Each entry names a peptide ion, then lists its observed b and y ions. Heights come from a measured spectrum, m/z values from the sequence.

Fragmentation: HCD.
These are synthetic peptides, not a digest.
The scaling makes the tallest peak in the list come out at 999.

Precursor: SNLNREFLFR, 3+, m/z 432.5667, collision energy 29
- 711.382  60 (y5)
- 604.830  340 (y9^2+)
- 582.340  100 (y4)
- 547.809  999 (y8^2+)
- 491.267  440 (y7^2+)
- 435.271  210 (y3)
- 434.245  100 (y6^2+)
- 322.187  190 (y2)
- 202.082  220 (b2)
- 175.119  120 (y1)

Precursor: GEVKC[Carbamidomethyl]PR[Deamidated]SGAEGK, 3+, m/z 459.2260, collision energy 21
- 962.436  30 (y9)
- 802.405  30 (y8)
- 595.303  999 (y11^2+)
- 548.267  859 (y6)
- 545.769  390 (y10^2+)
- 481.722  60 (y9^2+)
- 461.235  260 (y5)
- 458.221  10 (b8^2+)
- 414.705  110 (b7^2+)
- 414.235  10 (b4)
- 404.214  30 (y4)
- 401.706  60 (y8^2+)
- 336.163  10 (b6^2+)
- 286.140  110 (b3)
- 274.637  80 (y6^2+)
- 204.134  80 (y2)
- 187.071  579 (b2)

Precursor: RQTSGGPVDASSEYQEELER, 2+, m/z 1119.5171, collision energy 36
- 1692.746  20 (b16)
- 1563.703  20 (b15)
- 1455.623  40 (y12)
- 1435.645  60 (b14)
- 1340.596  689 (y11)
- 1272.582  150 (b13)
- 1269.559  70 (y10)
- 1182.527  30 (y9)
- 1143.539  40 (b12)
- 1095.495  50 (y8)
- 1056.507  60 (b11)
- 969.475  70 (b10)
- 966.453  180 (y7)
- 898.438  999 (b9)
- 803.389  20 (y6)
- 783.411  70 (b8)
- 675.331  20 (y5)
- 587.290  60 (b6)
- 546.288  170 (y4)
- 530.268  30 (b5)
- 528.757  20 (b11^2+)
- 485.241  20 (b10^2+)
- 473.247  50 (b4)
- 417.246  170 (y3)
- 386.215  30 (b3)
- 304.162  20 (y2)
- 285.167  20 (b2)
- 175.119  410 (y1)

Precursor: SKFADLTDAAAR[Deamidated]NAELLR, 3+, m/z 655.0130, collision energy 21
- 1248.622  10 (b12)
- 1091.537  180 (b11)
- 1020.500  330 (b10)
- 1014.569  40 (y9)
- 949.463  190 (b9)
- 943.532  170 (y8)
- 894.960  110 (b17^2+)
- 878.425  110 (b8)
- 874.452  60 (y16^2+)
- 872.495  240 (y7)
- 838.418  140 (b16^2+)
- 781.876  110 (b15^2+)
- 763.398  70 (b7)
- 717.355  190 (b14^2+)
- 715.410  999 (y6)
- 707.886  20 (y13^2+)
- 681.836  140 (b13^2+)
- 662.351  100 (b6)
- 651.344  50 (y12^2+)
- 624.815  290 (b12^2+)
- 601.367  360 (y5)
- 600.820  30 (y11^2+)
- 549.267  60 (b5)
- 546.272  330 (b11^2+)
- 543.307  50 (y10^2+)
- 530.330  440 (y4)
- 510.753  410 (b10^2+)
- 507.788  110 (y9^2+)
- 475.235  240 (b9^2+)
- 472.270  220 (y8^2+)
- 439.716  60 (b8^2+)
- 436.751  180 (y7^2+)
- 434.240  50 (b4)
- 401.287  230 (y3)
- 363.203  20 (b3)
- 358.208  100 (y6^2+)
- 288.203  200 (y2)
- 216.134  110 (b2)
- 175.119  310 (y1)

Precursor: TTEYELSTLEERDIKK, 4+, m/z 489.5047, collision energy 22
- 812.433  20 (y13^2+)
- 737.335  60 (b6)
- 730.901  30 (y12^2+)
- 666.380  170 (y11^2+)
- 624.251  300 (b5)
- 618.655  20 (y15^3+)
- 609.838  999 (y10^2+)
- 584.972  20 (y14^3+)
- 566.322  460 (y9^2+)
- 541.958  10 (y13^3+)
- 515.798  210 (y8^2+)
- 495.209  70 (b4)
- 459.256  100 (y7^2+)
- 444.589  60 (y11^3+)
- 406.894  130 (y10^3+)
- 394.735  30 (y6^2+)
- 388.292  20 (y3)
- 377.884  60 (y9^3+)
- 344.201  20 (y8^3+)
- 332.145  40 (b3)
- 203.103  90 (b2)
- 194.650  10 (y3^2+)
- 147.113  20 (y1)

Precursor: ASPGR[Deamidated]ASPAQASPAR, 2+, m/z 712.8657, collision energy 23
- 955.496  100 (y10)
- 884.458  90 (y9)
- 797.426  90 (y8)
- 677.347  20 (y14^2+)
- 633.831  999 (y13^2+)
- 629.337  10 (y6)
- 628.305  20 (b7)
- 625.810  70 (b14^2+)
- 541.273  20 (b6)
- 501.278  10 (y5)
- 470.236  20 (b5)
- 430.241  20 (y4)
- 343.209  30 (y3)